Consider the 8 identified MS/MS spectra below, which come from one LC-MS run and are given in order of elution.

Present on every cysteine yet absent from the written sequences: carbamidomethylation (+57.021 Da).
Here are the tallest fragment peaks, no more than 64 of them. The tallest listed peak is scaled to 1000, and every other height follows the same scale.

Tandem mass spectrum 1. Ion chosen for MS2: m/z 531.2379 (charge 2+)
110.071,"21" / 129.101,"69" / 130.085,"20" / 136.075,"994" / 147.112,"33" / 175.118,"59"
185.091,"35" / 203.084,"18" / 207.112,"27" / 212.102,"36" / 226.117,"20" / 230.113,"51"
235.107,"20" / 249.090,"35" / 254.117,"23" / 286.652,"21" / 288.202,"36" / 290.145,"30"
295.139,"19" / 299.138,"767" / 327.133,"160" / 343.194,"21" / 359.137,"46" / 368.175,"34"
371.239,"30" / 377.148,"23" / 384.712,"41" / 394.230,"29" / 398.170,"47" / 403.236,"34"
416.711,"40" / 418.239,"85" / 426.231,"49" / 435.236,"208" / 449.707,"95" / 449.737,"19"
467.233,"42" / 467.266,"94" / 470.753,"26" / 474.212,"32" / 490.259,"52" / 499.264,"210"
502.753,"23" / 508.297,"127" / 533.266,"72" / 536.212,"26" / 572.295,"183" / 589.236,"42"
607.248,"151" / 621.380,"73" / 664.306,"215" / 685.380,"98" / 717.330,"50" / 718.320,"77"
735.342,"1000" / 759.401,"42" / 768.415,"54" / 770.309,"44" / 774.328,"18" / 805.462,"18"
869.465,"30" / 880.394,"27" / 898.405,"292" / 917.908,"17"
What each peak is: y1-H2O 129.101, y1-NH3 130.085, imm Y 136.075, y1 147.112, internal AM 203.084, internal YA-CO 207.112, internal YA 235.107, a2 299.138, b2 327.133, y6 2+ 368.175, b3 398.170, y3 418.239, y7 2+ 449.707, internal AMDR 474.212, y4 533.266, y5 664.306, y6-H2O 717.330, y6-NH3 718.320, y6 735.342, y7-H2O 880.394, y7 898.405
Proposed sequence: YYAMDRDK (99%)
Elemental formula: C46H68N12O15S; Error: -3.3 ppm
Apparently also in the isolation window: GATM(ox)LHM(ox)IR (2+, m/z 531.26): y1 175.118, b3 230.113, y2 288.202, b4 377.148, y3 435.236, y4 572.295, y5 685.380, b7 774.328

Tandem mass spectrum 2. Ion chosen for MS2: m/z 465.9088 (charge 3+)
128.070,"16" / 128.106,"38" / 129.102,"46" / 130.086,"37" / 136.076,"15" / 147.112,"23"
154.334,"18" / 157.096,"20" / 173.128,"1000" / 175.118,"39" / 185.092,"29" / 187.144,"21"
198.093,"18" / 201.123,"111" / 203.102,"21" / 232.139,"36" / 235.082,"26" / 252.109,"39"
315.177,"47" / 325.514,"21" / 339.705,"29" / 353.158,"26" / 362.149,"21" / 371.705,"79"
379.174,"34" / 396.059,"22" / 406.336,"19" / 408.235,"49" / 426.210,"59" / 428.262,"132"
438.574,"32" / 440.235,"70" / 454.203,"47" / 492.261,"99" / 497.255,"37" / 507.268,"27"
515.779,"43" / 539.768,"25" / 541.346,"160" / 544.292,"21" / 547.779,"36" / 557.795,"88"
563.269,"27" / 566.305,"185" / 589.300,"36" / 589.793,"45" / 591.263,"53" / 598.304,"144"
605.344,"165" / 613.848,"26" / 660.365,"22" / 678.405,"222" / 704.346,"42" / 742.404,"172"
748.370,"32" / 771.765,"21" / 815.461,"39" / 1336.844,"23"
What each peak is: a2 173.128, y1 175.118, internal TT-H2O 185.092, b2 201.123, internal TT 203.102, y2 232.139, internal NH 252.109, y3-CH4SO 315.177, y6-CH4SO 2+ 339.705, internal TNH 353.158, y3-NH3 362.149, y6 2+ 371.705, y3 379.174, y7-CH4SO 2+ 408.235, y4-CH4SO 428.262, y7 2+ 440.235, internal TTNH 454.203, y4 492.261, y8 2+ 497.255, y9-CH4SO 2+ 515.779, y5-CH4SO 541.346, y9 2+ 547.779, y10-CH4SO 2+ 566.305, y10-H2O 2+ 589.300, y10-NH3 2+ 589.793, y10 2+ 598.304, y5 605.344, y6-CH4SO 678.405, y6 742.404, y7-CH4SO 815.461
Proposed sequence: SLTTNHHIIM(ox)GR (99%)
Elemental formula: C58H98N20O18S; Error: -3.1 ppm

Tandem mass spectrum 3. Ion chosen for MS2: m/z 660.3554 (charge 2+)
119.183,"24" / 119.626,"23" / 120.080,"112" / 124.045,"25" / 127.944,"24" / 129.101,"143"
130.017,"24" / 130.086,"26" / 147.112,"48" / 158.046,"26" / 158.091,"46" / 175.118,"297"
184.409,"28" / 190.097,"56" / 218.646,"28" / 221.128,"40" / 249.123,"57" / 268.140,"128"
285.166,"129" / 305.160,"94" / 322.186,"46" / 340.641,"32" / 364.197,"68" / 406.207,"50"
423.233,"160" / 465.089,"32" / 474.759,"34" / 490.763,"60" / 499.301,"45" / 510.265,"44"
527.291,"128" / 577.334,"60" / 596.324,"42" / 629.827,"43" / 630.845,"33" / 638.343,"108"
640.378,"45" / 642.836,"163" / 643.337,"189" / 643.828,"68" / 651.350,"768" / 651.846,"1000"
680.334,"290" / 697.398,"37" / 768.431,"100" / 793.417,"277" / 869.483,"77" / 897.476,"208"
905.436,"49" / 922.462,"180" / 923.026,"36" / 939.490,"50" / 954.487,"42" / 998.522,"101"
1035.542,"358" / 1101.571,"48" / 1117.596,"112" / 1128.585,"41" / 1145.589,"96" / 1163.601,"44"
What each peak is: imm F 120.080, y1-NH3 158.091, y1 175.118, internal TF-CO 221.128, internal TF 249.123, b2-NH3 268.140, b2 285.166, y2-NH3 305.160, y2 322.186, y3-NH3 406.207, y3 423.233, b9-H2O 2+ 490.763, b4-NH3 510.265, b4 527.291, y10 2+ 596.324, b5 640.378, precursor-H2O 2+ 651.350, precursor-NH3 2+ 651.846, y6 680.334, b6 697.398, b7 768.431, y7 793.417, a8 869.483, b8 897.476, y8-NH3 905.436, y8 922.462, b9 998.522, y9 1035.542, a10 1117.596, b10 1145.589
Proposed sequence: QRLELGAETFR (99%)
Elemental formula: C57H94N18O18; Error: -2.3 ppm

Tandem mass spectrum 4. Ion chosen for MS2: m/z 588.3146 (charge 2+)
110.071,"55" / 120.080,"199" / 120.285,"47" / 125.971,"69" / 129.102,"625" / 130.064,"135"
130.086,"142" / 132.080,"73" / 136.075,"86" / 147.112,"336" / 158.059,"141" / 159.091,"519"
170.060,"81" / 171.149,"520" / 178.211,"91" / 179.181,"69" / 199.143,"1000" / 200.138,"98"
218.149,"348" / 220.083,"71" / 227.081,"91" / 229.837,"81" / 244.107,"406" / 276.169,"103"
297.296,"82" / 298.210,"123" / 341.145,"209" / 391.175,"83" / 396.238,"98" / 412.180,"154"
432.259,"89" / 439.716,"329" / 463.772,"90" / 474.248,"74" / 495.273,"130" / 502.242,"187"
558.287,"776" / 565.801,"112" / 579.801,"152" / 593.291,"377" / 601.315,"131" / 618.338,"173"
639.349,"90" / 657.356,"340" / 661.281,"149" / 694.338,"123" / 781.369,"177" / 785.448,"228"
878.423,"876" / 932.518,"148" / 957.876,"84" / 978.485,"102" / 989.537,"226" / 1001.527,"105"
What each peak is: imm F 120.080, y1-H2O 129.102, y1-NH3 130.086, y1 147.112, imm W 159.091, y2-H2O 200.138, y2 218.149, b2 244.107, internal FK 276.169, internal PNE 341.145, b3 391.175, internal PNEA 412.180, internal GFKV 432.259, y9 2+ 495.273, b4-NH3 502.242, y5 558.287, precursor-NH3 2+ 579.801, b5-NH3 601.315, b5 618.338, y6-H2O 639.349, y6 657.356, y7 785.448, y8 932.518, y9 989.537
Proposed sequence: WGFKVPNEAK (99%)
Elemental formula: C56H82N14O14; Error: +1.0 ppm
Apparently also in the isolation window: VVVPSTPYDAK (2+, m/z 588.32): b2 199.143, b3 298.210, y5 593.291, y6 694.338, y7 781.369, y8 878.423

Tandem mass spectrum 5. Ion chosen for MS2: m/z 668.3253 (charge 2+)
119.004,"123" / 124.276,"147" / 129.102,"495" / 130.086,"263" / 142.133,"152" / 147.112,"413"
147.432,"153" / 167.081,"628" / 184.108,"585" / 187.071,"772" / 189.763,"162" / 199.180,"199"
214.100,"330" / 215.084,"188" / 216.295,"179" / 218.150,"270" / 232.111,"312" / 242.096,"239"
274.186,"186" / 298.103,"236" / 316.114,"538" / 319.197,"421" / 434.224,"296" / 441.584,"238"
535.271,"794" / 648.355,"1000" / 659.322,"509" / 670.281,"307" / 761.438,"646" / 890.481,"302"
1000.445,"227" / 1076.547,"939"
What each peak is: y1-H2O 129.102, y1-NH3 130.086, y1 147.112, internal GE 187.071, y2 218.150, a2 232.111, b2-H2O 242.096, internal GEE-H2O 298.103, internal GEE 316.114, y3 319.197, y4 434.224, y5 535.271, y6 648.355, precursor-H2O 2+ 659.322, b6-H2O 670.281, y7 761.438, y8 890.481, y10 1076.547
Proposed sequence: QMGEEIITDTAK (99%)
Elemental formula: C55H94N14O22S; Error: -2.0 ppm

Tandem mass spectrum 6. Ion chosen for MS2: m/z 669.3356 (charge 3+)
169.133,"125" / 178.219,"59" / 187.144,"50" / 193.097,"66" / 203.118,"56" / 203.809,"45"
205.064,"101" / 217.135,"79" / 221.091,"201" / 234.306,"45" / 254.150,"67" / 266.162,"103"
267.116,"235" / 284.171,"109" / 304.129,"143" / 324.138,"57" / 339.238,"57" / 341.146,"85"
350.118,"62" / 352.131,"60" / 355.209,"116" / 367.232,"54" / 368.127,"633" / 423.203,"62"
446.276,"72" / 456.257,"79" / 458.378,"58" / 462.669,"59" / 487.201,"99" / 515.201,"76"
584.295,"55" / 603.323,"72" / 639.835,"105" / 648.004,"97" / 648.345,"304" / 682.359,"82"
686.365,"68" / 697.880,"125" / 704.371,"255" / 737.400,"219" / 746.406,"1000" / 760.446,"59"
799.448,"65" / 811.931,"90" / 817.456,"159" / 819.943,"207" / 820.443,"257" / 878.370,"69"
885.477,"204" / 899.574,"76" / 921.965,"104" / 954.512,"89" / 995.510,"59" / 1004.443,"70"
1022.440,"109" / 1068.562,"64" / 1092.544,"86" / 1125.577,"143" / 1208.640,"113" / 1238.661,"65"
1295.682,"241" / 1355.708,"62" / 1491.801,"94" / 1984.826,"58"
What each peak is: a2 193.097, internal GM(ox) 205.064, b2 221.091, internal PVG 254.150, y2-H2O 266.162, y2 284.171, b3-CH4SO 304.129, b3-H2O 350.118, internal GM(ox)F 352.131, y3 355.209, internal PVGL 367.232, b3 368.127, y4 456.257, y5 603.323, y12-NH3 2+ 639.835, precursor-CH4SO 3+ 648.004, y12 2+ 648.345, y6-H2O 686.365, y13 2+ 697.880, y6 704.371, y14-H2O 2+ 737.400, y14 2+ 746.406, y7-H2O 799.448, y7 817.456, y15 2+ 819.943, y15 2+ 13C 820.443, y17 2+ 921.965, y8 954.512, y9 1068.562, y10 1125.577, y11 1238.661, y12 1295.682, y14 1491.801
Proposed sequence: YGM(ox)FPVGLGNHLTFTAHK (99%)
Elemental formula: C93H136N24O24S; Error: -1.5 ppm

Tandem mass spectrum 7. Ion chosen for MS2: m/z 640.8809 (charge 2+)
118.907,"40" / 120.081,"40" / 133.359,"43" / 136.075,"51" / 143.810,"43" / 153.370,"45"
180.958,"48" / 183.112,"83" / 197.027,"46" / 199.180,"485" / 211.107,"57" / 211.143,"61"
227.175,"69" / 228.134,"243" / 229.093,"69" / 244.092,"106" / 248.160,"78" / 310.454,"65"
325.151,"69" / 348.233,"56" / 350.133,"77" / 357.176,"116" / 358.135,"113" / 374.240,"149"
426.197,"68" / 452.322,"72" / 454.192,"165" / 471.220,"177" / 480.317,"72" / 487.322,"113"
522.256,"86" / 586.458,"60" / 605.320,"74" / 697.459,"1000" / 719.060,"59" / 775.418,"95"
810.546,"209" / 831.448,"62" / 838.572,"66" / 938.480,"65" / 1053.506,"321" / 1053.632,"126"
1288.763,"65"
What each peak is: internal II-CO 199.180, b2-NH3 211.107, internal IP 211.143, internal II 227.175, b2 228.134, internal NN 229.093, internal NE 244.092, b3-NH3 325.151, internal NEI 357.176, internal NNE 358.135, y4 374.240, b4-NH3 454.192, b4 471.220, internal PIIGV 480.317, y5 487.322, y7 697.459, y8 810.546, y10 1053.632
Proposed sequence: LNNEIPIIGVAK (90%)
Elemental formula: C58H101N15O17; Error: -2.1 ppm

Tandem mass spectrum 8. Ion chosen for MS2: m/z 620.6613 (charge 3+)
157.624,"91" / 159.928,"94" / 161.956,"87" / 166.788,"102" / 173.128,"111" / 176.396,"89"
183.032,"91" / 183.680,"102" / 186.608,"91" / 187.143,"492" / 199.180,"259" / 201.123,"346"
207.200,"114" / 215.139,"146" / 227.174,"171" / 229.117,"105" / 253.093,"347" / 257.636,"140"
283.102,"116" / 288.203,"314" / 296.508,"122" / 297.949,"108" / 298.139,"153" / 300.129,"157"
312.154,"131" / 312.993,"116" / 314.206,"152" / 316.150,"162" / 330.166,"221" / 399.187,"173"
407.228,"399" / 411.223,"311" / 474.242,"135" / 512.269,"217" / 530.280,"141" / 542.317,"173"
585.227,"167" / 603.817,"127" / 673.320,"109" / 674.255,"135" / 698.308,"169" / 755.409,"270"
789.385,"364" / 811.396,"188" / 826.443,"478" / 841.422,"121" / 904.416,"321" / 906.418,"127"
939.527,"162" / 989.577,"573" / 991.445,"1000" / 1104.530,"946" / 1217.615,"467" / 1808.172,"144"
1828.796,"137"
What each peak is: a2 187.143, b2 215.139, internal DLS-H2O 298.139, b3-H2O 312.154, internal LSL 314.206, internal DLS 316.150, b3 330.166, y3 407.228, b5-H2O 512.269, b5 530.280, y7 789.385, y8 904.416, y9 991.445, y10 1104.530, y11 1217.615
Proposed sequence: ITDLSLILSDGSTHPYK (99%)
Elemental formula: C83H134N20O28; Error: -3.0 ppm

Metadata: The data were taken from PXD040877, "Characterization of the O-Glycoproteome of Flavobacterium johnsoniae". Sample source (organism): Flavobacterium johnsoniae UW101. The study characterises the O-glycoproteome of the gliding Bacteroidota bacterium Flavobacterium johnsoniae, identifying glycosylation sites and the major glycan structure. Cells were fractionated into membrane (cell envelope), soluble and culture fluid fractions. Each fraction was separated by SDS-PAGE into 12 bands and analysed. Sample details: strain: UW101; extract: SDS-PAGE gel bands, trypsin digest. The protein sample was treated with trypsin for digestion. The spectra were recorded on Orbitrap Fusion Lumos.